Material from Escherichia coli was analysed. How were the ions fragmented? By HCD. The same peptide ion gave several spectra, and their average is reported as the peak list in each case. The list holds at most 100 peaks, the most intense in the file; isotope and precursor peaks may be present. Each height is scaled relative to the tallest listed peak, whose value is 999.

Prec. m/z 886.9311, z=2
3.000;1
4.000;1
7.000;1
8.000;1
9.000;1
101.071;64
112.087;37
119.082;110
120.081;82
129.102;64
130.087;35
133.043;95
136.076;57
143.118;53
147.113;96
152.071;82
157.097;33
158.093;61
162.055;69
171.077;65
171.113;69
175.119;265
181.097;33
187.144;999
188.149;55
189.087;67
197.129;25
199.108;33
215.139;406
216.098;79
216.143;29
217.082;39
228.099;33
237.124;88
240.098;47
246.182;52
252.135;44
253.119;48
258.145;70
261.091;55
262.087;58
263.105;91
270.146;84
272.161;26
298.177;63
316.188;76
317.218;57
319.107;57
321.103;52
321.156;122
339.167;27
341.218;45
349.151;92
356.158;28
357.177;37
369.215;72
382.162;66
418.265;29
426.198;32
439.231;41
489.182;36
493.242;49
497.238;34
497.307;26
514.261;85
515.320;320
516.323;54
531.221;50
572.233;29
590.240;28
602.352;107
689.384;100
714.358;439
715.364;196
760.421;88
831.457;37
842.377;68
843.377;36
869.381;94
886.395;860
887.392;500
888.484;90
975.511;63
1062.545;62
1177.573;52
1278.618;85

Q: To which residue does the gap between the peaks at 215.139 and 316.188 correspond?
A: For a gap of 101.049, the match is threonine (T), with residue mass 101.048.

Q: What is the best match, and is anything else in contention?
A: TITY[+15.9949]TDSSGAASSPTAVK
P(correct): 0.99
Competing matches: none

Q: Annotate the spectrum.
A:
* 187.144 = a2
* 215.139 = b2
* 515.320 = y5
* 602.352 = y6
* 689.384 = y7
* 147.113 = y1
* 760.421 = y8
* 1278.618 = y14
* 270.146 = internal PTA
* 216.098 = internal SGA
* 316.188 = b3
* 369.215 = internal PTAV
* 171.113 = internal AV
* 189.087 = internal TD-CO
* 382.162 = internal TY[+15.9949]T
* 129.102 = y1-H2O
* 975.511 = y11
* 298.177 = b3-H2O
* 1062.545 = y12
* 317.218 = y3
* 136.076 = imm(Y)
* 188.149 = a2 iso1
* 516.323 = y5 iso1
* 143.118 = internal AV-CO
* 1177.573 = y13
* 246.182 = y2
* 252.135 = internal PTA-H2O
* 217.082 = internal TD
* 357.177 = internal SPTA
* 831.457 = y9
* 130.087 = y1-NH3
* 181.097 = internal PT-H2O
* 199.108 = internal PT
* 216.143 = b2 iso1
* 418.265 = y4
* 272.161 = internal TAV
* 497.307 = y5-H2O
* 197.129 = b2-H2O